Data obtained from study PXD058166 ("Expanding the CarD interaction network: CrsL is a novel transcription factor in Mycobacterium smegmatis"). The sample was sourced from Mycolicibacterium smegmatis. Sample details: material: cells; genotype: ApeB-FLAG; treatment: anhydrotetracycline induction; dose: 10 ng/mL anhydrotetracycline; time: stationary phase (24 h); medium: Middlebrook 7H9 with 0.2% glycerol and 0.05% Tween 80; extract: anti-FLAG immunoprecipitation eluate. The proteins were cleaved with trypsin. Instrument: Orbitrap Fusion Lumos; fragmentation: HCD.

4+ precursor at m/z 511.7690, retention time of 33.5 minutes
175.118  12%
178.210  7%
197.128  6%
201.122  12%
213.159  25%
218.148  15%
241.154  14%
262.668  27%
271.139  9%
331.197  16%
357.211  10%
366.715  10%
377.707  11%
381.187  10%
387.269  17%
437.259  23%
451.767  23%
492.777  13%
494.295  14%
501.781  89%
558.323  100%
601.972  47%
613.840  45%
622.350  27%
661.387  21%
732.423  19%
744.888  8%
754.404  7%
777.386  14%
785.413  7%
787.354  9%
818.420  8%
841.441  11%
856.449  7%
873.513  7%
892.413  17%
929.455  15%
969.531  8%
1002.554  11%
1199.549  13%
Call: [Delta:H(2)C(2)]-LTLRDESADDGIAHHLVR
Chance of being right: 75%
Measured neutral mass: 2043.047 Da
Annotation:
m/z 175.118: y1
m/z 213.159: a2
m/z 241.154: b2
m/z 262.668: y4 2+
m/z 331.197: y5 2+
m/z 366.715: y6 2+
m/z 377.707: b6 2+
m/z 387.269: y3
m/z 451.767: y8 2+
m/z 601.972: y16 3+
m/z 661.387: y5
m/z 732.423: y6
m/z 754.404: b6
m/z 841.441: b7
m/z 1199.549: b11